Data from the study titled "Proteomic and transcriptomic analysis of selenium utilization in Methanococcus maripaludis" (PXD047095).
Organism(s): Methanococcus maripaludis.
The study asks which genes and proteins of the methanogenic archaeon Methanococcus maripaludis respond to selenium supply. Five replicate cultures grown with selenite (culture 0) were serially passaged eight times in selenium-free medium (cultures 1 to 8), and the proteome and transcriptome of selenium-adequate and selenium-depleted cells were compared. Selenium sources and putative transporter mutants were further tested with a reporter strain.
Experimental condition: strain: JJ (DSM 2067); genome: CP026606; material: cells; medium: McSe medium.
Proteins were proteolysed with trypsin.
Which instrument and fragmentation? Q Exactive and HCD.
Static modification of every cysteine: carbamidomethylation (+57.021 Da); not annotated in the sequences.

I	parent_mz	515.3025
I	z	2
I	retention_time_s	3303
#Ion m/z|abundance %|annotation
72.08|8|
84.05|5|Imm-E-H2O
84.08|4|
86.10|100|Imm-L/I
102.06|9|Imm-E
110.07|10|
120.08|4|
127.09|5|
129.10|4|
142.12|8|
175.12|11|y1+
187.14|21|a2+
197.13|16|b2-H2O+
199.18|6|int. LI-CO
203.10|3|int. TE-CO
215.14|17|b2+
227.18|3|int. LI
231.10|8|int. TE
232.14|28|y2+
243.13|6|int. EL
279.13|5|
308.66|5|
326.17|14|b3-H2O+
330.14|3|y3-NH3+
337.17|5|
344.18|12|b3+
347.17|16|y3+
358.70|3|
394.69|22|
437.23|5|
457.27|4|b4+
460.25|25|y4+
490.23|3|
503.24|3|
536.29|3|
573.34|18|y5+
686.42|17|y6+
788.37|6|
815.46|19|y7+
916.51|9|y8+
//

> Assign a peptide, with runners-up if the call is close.
ITELILDGR
How sure: confident, 99%
Other candidates: none

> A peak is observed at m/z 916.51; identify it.
mz=916.51; ion=y8+; description=the last 8 residues (TELILDGR), charge 1+